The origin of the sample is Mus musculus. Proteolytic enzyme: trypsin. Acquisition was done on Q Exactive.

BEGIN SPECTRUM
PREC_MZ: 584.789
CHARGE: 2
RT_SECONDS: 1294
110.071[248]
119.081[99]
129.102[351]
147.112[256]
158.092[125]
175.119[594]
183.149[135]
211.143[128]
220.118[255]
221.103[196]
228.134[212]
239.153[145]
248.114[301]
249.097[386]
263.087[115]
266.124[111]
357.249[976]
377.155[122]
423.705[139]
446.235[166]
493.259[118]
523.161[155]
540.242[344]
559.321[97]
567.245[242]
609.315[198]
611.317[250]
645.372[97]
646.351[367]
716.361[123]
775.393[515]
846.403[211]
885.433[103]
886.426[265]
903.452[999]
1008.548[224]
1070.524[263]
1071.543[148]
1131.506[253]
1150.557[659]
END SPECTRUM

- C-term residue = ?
  That is arginine (R).

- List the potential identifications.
  QHQESLAAER (prob. 99%)

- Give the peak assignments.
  {"imm. H": 110.07, "y1-NH3": 158.09, "y1": 175.12, "b2-H2O": 248.11, "b2-NH3": 249.10, "b2": 266.12, "b3-NH3": 377.16, "y4": 446.24, "y5": 559.32, "y6": 646.35, "y7": 775.39, "y8-H2O": 885.43, "y8-NH3": 886.43, "y8": 903.45}

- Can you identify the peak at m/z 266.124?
  Assignment for m/z 266.124: b2, i.e. the first 2 residues (QH), charge 1+.

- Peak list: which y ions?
  y1, y4, y5, y6, y7 and y8.